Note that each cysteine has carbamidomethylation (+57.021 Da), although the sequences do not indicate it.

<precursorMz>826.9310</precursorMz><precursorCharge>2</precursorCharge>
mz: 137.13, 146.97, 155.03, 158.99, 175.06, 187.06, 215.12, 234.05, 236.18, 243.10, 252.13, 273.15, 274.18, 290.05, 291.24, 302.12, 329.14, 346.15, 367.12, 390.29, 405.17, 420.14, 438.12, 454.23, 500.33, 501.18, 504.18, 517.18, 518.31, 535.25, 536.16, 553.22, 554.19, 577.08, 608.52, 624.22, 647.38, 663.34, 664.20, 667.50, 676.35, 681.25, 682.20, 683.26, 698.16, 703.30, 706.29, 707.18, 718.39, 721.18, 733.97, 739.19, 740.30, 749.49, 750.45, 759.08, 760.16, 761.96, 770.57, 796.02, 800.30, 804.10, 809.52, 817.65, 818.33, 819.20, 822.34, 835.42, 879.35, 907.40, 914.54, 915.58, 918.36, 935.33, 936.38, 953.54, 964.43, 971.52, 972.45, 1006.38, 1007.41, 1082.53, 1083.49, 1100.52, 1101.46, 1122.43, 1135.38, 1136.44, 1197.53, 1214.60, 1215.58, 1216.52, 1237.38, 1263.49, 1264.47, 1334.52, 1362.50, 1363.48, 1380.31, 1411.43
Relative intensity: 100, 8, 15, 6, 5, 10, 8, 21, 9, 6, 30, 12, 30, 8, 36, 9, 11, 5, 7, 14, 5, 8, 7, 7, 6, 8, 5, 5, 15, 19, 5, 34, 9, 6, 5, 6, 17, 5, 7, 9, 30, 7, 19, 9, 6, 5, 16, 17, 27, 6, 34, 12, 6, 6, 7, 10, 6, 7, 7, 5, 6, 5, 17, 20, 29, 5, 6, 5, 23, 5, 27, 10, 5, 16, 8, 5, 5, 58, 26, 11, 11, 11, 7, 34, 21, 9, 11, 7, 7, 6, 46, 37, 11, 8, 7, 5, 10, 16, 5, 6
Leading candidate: GEDK(+8.01)DEGPVAEQVK(+8.01)K(+8.01)
Probability: 99%
Modified residues: a heavy SILAC label on K4, a heavy SILAC label on K14 and a heavy SILAC label on K15
Molecular formula: C50[13C]18H113N13[15N]6O27
Calculated monoisotopic mass: 1651.8479 Da
Error: -0.3 ppm
Species: Homo sapiens
Order not fixed by the main ion series: G1-E2, P8-V9
Assigned peaks: 137.13 y(1)-H2O; 971.52 y(9); 1215.58 y(11); 1216.52 y(11) 13C; 291.24 y(2); 553.22 b(5); 1100.52 y(10); 733.97 y(13)(2+); 676.35 y(12)(2+); 274.18 a(3) or y(2)-NH3; 914.54 y(8); 718.39 y(6); 972.45 y(9) 13C; 1101.46 y(10) 13C; 682.20 b(6); 535.25 b(5)-H2O; 647.38 y(5); 935.33 b(9); 518.31 y(4); 155.03 y(1); 390.29 y(3); 273.15 y(2)-H2O; 739.19 b(7); 1006.38 b(10); 1135.38 b(11); 1082.53 y(10)-H2O; 1362.50 b(13); 915.58 y(8) 13C; 187.06 b(2); 683.26 b(6) 13C; 554.19 b(5) 13C; 302.12 b(3); 667.50 y(12)-H2O(2+); 420.14 b(4)-H2O; 936.38 b(9) 13C; 1263.49 b(12); 438.12 b(4); 1264.47 b(12) 13C; 1197.53 y(11)-H2O; 664.20 b(6)-H2O; 1136.44 b(11) 13C; 740.30 b(7) 13C; 158.99 a(2); 500.33 y(4)-H2O; 721.18 b(7)-H2O; 918.36 b(9)-NH3; 907.40 a(9); 953.54 y(9)-H2O

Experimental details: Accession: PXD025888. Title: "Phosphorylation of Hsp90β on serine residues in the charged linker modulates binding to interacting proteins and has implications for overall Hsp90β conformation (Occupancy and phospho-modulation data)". The sample was taken from Homo sapiens. The mass spectrometer was Orbitrap Fusion. Fragment m/z values are accurate only to about 0.5.